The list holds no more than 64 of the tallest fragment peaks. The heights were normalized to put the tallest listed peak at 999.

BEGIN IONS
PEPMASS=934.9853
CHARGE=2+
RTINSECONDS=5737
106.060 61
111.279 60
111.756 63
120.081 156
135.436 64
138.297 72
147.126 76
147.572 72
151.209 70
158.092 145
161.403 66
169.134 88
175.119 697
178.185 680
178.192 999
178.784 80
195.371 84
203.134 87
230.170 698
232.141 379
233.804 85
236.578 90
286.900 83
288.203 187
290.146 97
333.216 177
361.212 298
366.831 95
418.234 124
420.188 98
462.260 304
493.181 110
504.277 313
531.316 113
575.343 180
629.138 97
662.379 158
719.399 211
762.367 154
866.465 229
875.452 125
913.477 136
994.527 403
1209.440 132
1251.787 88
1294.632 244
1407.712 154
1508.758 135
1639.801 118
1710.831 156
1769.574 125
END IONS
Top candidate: (+229.16)-MTISGFQIEETIDR (near certain)
PTMs: a TMT 6/10/11-plex tag on the N-terminus
Chemical formula: C78[13C]4H134N19[15N]O27S
Calculated monoisotopic mass: 1867.9553 Da
Peptide ends: one end was not made by the enzyme
Interpreted peaks: 175.119 is y1, 290.146 is y2, 504.277 is y4, 762.367 is y6, 875.452 is y7, 1294.632 is y11, 1407.712 is y12, 1508.758 is y13, 361.212 is b1, 462.260 is b2, 575.343 is b3, 662.379 is b4, 719.399 is b5, 866.465 is b6, 994.527 is b7, 158.092 is y1-NH3, 333.216 is a1, 420.188 is internal-SGFQ, 120.081 is imm. F, 230.170 is cleaved tag

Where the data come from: Origin (species): Homo sapiens. The protease here was trypsin. Acquisition: HCD on Q Exactive.